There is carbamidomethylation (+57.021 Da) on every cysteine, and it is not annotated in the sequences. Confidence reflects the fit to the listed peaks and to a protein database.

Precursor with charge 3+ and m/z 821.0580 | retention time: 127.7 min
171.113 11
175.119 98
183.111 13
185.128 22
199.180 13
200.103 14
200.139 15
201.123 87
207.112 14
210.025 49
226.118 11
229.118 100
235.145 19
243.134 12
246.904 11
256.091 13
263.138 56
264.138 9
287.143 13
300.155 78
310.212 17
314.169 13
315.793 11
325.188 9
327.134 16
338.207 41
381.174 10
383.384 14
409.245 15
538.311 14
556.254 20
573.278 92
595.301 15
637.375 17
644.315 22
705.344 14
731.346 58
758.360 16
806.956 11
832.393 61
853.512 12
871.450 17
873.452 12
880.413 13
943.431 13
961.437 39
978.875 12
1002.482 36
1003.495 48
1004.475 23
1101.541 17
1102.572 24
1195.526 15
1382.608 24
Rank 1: DLALEYYVLGESFETSAPWDR (prob. 99%)
Modified residues: none
Chemical formula: C113H161N25O37
Calculated monoisotopic mass: 2460.1485 Da
Cleavages seen: 10 of 20
Taxon: Homo sapiens
Fragment annotation:
y1: 175.119
y4: 573.278
y4++: 287.143
y5: 644.315
y6: 731.346
y7: 832.393
y8: 961.437
y10: 1195.526
b2: 229.118
b3: 300.155
b6: 705.344
y4-NH3: 556.254
y8-H2O: 943.431
a2: 201.123
internal LG: 171.113
internal LA: 185.128
internal YV-CO: 235.145
internal LE: 243.134
internal YV: 263.138
internal ALE: 314.169
internal YY: 327.134

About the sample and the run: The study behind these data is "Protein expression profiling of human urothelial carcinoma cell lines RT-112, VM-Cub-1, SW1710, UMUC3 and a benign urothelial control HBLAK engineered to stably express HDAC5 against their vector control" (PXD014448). This sample is of Homo sapiens origin. For digestion, trypsin was used. The instrument was Q Exactive, and the fragmentation method was HCD.